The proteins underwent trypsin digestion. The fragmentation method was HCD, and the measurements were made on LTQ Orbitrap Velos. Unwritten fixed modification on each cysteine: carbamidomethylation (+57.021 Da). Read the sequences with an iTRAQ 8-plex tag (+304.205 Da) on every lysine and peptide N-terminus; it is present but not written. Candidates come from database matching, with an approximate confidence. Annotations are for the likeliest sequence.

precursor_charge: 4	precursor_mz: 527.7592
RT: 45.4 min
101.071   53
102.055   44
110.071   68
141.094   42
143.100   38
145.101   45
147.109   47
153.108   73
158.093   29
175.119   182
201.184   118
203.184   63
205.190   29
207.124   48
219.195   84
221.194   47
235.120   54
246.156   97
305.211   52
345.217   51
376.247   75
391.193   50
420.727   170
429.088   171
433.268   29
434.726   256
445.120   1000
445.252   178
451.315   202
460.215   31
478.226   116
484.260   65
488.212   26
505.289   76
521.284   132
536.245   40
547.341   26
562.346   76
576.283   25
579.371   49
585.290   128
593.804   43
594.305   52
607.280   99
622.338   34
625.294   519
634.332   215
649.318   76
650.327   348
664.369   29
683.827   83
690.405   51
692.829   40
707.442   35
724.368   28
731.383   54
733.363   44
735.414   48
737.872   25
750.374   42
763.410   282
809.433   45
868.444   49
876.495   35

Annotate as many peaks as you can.
175.119	y1 +R
391.193	y3 +SE
478.226	y4 +S
625.294	y5 +F
724.368	y6 +V
376.247	b1 +A
505.289	b2 +E
634.332	b3 +E
731.383	b4 +P
868.444	b5 +H
434.726	b5^2
484.260	b6^2 +V
585.290	b8^2 +SD
649.318	b9^2 +Q
692.829	b10^2 +S
158.093	y1-17
460.215	y4-18
607.280	y5-18
576.283	b8-18^2
683.827	b10-18^2
733.363	b11-18^2
536.245	internal PHVSD
101.071	Imm-Q
102.055	Imm-E
110.071	Imm-H
305.211	whole tag

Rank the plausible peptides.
{"AEEPHVSDQSVFSSER": "99%"}

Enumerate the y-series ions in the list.
y1, y3, y4, y5 and y6.

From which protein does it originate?
Solute carrier family 25 member 3 (Tmpo, A0A8I6AFR4, Rattus norvegicus), residues 340 to 355.

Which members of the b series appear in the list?
b1, b2, b3, b4, b5, b6, b8, b9 and b10.